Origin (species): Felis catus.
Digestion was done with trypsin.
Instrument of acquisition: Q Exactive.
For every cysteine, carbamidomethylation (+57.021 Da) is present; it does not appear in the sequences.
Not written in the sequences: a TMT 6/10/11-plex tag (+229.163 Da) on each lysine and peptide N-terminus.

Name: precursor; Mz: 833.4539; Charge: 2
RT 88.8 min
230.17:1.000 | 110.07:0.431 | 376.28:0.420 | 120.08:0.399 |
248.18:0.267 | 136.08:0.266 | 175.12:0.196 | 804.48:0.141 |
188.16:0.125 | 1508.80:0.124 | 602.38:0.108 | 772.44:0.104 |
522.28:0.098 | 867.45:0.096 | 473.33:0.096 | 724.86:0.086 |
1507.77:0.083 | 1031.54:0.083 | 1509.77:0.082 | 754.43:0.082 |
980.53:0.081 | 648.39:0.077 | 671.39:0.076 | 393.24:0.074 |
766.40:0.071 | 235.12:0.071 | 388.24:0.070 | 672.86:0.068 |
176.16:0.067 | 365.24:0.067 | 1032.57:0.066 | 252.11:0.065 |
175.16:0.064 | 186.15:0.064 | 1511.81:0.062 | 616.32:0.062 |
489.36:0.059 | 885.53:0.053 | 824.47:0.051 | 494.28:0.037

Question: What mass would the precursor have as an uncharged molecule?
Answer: Neutral mass: 1664.893 Da; formula: (m/z − 1.00728) × 2.

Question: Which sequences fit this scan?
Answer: {"YEIMTIHNLFR": "99%"}

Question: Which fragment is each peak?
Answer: 175.12 -> y1+, 1031.54 -> y8+, 393.24 -> b1+, 522.28 -> b2+, 766.40 -> b4+, 867.45 -> b5+, 980.53 -> b6+, 616.32 -> b8++, 672.86 -> b9++, 365.24 -> a1+, 494.28 -> a2+, 110.07 -> imm(H), 120.08 -> imm(F), 136.08 -> imm(Y), 230.17 -> tag ion

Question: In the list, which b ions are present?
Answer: b1, b2, b4, b5, b6, b8 and b9.

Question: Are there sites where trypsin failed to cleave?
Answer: The peptide contains none.